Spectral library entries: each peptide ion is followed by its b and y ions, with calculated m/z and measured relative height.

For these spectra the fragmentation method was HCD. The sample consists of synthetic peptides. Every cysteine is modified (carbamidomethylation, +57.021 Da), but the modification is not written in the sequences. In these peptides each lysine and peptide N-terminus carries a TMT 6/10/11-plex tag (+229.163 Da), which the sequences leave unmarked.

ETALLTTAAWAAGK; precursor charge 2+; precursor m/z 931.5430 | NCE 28
359.213	39	b1
376.276	24	y1
433.297	58	y2
460.260	25	b2
504.334	58	y3
531.298	54	b3
575.371	65	y4
644.382	99	b4
757.466	100	b5
761.451	64	y5
832.488	56	y6
858.513	56	b6
903.525	61	y7
959.561	23	b7
1004.573	48	y8
1030.598	39	b8
1101.635	66	b9
1105.620	79	y9
1218.704	51	y10
1287.715	18	b10
1331.788	21	y11
1358.752	24	b11
1402.826	13	y12
1429.789	19	b12
1486.810	7	b13
1503.873	16	y13

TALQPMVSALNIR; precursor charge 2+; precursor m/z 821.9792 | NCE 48
175.119	45	y1
288.203	10	y2
331.218	75	b1
402.255	100	b2
515.339	52	b3
586.367	4	y5
643.398	56	b4
673.399	5	y6
740.450	1	b5
772.468	3	y7
871.491	6	b6
903.508	2	y8
970.559	1	b7
1000.561	11	y9
1128.619	2	y10
1241.713	2	b10
1312.741	2	y12

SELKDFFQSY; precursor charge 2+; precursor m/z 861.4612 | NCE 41
182.081	7	y1
269.113	3	y2
317.202	14	b1
446.245	37	b2
516.310	100	b5 2+
559.329	17	b3
589.845	20	b6 2+
663.379	9	b7 2+
727.408	6	b8 2+
770.924	1	b9 2+
916.587	1	b4
1031.614	9	b5
1163.593	1	y7
1178.682	2	b6

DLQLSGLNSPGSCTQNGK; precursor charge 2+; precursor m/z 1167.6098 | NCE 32
345.197	53	b1
376.276	19	y1
433.297	34	y2
458.281	40	b2
547.340	29	y3
586.340	92	b3
675.399	15	y4
699.424	70	b4
776.446	17	y5
786.456	60	b5
843.477	35	b6
936.477	19	y6
956.561	47	b7
1023.509	9	y7
1070.604	50	b8
1080.531	13	y8
1157.636	56	b9
1177.583	100	y9
1264.615	39	y10
1378.658	24	y11
1398.743	7	b12
1635.796	12	y14

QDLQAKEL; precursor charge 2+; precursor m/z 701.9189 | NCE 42
132.102	1	y1
358.229	29	b1
473.256	100	b2
571.850	10	b6 2+
586.340	29	b3
618.402	18	y3
636.372	7	b7 2+
689.440	21	y4
714.398	40	b4
785.435	19	b5
817.498	11	y5
930.582	13	y6
1045.609	8	y7

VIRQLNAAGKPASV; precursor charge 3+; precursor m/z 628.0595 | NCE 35
118.086	3	y1
205.118	27	y2
276.155	6	y3
299.716	39	b3 2+
329.239	27	b1
363.745	20	b4 2+
373.208	100	y4
420.287	12	b5 2+
429.766	2	y7 2+
442.323	17	b2
477.308	41	b6 2+
512.827	32	b7 2+
548.345	32	b8 2+
576.856	12	b9 2+
598.424	13	b3
720.928	5	y12 2+
730.466	9	y5
755.485	35	b10 2+
777.470	18	y13 2+
787.488	38	y6
839.530	6	b12 2+
858.525	30	y7
929.562	16	y8
953.609	4	b6
1024.646	3	b7
1043.605	10	y9
1095.684	4	b8
1152.705	6	b9
1156.689	4	y10
1284.747	2	y11

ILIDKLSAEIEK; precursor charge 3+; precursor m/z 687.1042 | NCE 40
343.254	100	b1
376.276	72	y1
456.338	72	b2
505.318	43	y2
521.357	36	b5 2+
569.422	29	b3
577.899	20	b6 2+
618.402	43	y3
621.415	30	b7 2+
656.934	18	b8 2+
684.449	92	b4
688.432	75	y8 2+
721.455	61	b9 2+
745.945	21	y9 2+
747.445	30	y4
777.997	18	b10 2+
802.487	25	y10 2+
818.482	31	y5
842.518	16	b11 2+
859.029	48	y11 2+
905.514	66	y6
1018.598	32	y7
1041.707	5	b5
1154.791	5	b6
1375.856	3	y8
1441.903	5	b9
1490.883	4	y9

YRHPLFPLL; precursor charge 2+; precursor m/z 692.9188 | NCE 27
245.186	5	y2
342.239	59	y3
392.227	2	b4 2+
393.234	2	b1
448.769	25	b5 2+
489.307	19	y4
522.303	85	b6 2+
549.335	9	b2
570.829	41	b7 2+
627.371	100	b8 2+
686.394	19	b3
699.444	11	y6
836.503	4	y7
896.530	14	b5
992.604	2	y8
1043.599	41	b6

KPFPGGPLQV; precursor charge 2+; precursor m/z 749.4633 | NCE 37
118.086	2	y1
246.145	11	y2
359.229	1	y3
456.282	5	y4
493.315	18	b5 2+
513.303	3	y5
521.826	100	b6 2+
570.352	20	b7 2+
587.428	64	b1
626.895	43	b8 2+
667.377	19	y7
684.481	3	b2
690.924	25	b9 2+
814.446	1	y8
831.549	20	b3
911.499	5	y9
985.624	6	b5
1042.645	17	b6
1252.782	4	b8

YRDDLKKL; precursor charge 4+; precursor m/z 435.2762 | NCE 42
132.102	5	y1
275.171	19	b2 2+
332.684	43	b3 2+
390.198	100	b4 2+
393.234	24	b1
417.248	4	b6 3+
423.812	47	y3 2+
446.740	4	b5 2+
480.355	41	y4 2+
489.360	60	y2
537.868	12	y5 2+
595.381	11	y6 2+
625.369	5	b6 2+
664.362	6	b3
779.389	13	b4
892.473	10	b5

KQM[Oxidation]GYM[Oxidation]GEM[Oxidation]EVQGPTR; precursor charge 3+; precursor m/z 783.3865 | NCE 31
175.119	62	y1
294.218	25	b1 2+
358.247	25	b2 2+
373.219	12	y3
430.241	100	y4
431.765	38	b3 2+
460.275	25	b4 2+
541.807	100	b5 2+
558.299	62	y5
587.428	25	b1
615.325	75	b6 2+
643.836	12	b7 2+
657.368	100	y6
708.357	88	b8 2+
781.875	12	b9 2+
786.410	38	y7
846.396	50	b10 2+
895.930	62	b11 2+
933.446	38	y8
959.959	50	b12 2+
988.470	25	b13 2+
1062.488	12	y9
1087.520	12	b15 2+
1119.510	62	y10
1266.545	25	y11

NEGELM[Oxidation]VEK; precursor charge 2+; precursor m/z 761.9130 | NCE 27
344.213	33	b1
376.276	100	y1
473.256	67	b2
505.318	33	y2
604.387	33	y3
659.320	67	b4
772.404	33	b5

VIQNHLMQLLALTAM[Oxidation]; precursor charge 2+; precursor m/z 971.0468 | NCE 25
166.053	7	y1
237.090	9	y2
329.239	1	b1
338.138	12	y3
442.323	2	b2
451.222	10	y4
522.259	7	y5
533.307	3	b7 2+
570.381	1	b3
597.337	19	b8 2+
635.343	3	y6
653.879	40	b9 2+
684.424	1	b4
710.421	49	b10 2+
745.939	100	b11 2+
748.427	2	y7
802.481	31	b12 2+
821.483	3	b5
853.005	14	b13 2+
876.486	1	y8
888.524	3	b14 2+
934.567	5	b6
1065.608	3	b7
1193.666	3	b8
1306.750	3	b9
1419.834	4	b10
1490.871	3	b11
1603.956	1	b12

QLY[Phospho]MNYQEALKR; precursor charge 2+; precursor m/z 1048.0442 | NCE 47
175.119	27	y1
358.229	100	b1
471.313	35	b2
532.377	6	y2
645.461	3	y3
714.343	14	b3
716.498	10	y4
845.383	3	b4
845.541	3	y5
959.426	5	b5
973.599	1	y6
1136.662	2	y7